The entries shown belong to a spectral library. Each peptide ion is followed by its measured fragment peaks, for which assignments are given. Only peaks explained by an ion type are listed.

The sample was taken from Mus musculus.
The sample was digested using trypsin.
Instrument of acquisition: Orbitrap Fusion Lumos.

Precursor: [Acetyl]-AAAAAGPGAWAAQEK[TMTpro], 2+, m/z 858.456
155.08 7 int(GP)
157.10 4 a2
159.09 7 immonium W
185.09 51 b2
212.10 6 int(GPG)
226.12 16 int(AGP)
228.14 7 a3
256.13 100 b3
258.12 5 int(AW)
283.14 6 int(AGPG)
305.22 13 intact tag
327.17 93 b4
329.16 4 int(AWA)
398.21 34 b5
412.20 6 int(PGAW)
451.32 42 y1
455.23 23 b6
483.24 7 int(PGAWA)
580.36 27 y2
591.29 7 b8-18
609.30 4 b8
631.35 4 y9^2
690.41 5 y3-18
691.40 10 y3-17
708.42 31 y3
779.46 44 y4
850.50 39 y5
1036.58 23 y6
1261.69 10 y9
1318.70 5 y10
Certainty: 0.99

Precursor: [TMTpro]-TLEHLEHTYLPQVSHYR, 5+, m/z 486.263
101.07 8 immonium Q
102.06 14 immonium E
110.07 100 immonium H
136.08 50 immonium Y
175.12 18 y1
198.13 8 int(PQ-28)
226.12 24 int(PQ)
237.13 10 int(TY-28)
238.13 11 y3^2
265.12 5 int(TY)
267.11 7 int(EH)
281.64 5 y4^2
305.22 8 intact tag
338.18 12 y2
388.89 6 b7^3
393.23 19 b4^2
406.26 15 b1
422.57 10 b8^3
443.73 21 y7^2
449.77 7 b5^2
475.24 17 y3
514.29 17 b6^2
519.35 12 b2
562.28 41 y4
582.82 17 b7^2
624.33 25 b8-18^2
633.34 11 b8^2
644.31 4 y5-17
648.39 26 b3
661.34 38 y5
705.87 7 b9-18^2
714.88 6 b9^2
771.41 8 b10^2
772.39 9 y6-17
785.45 10 b4
789.40 17 y6
886.45 26 y7
898.55 7 b5
1027.58 8 b6
1028.58 8 b6 13C
Certainty: 0.99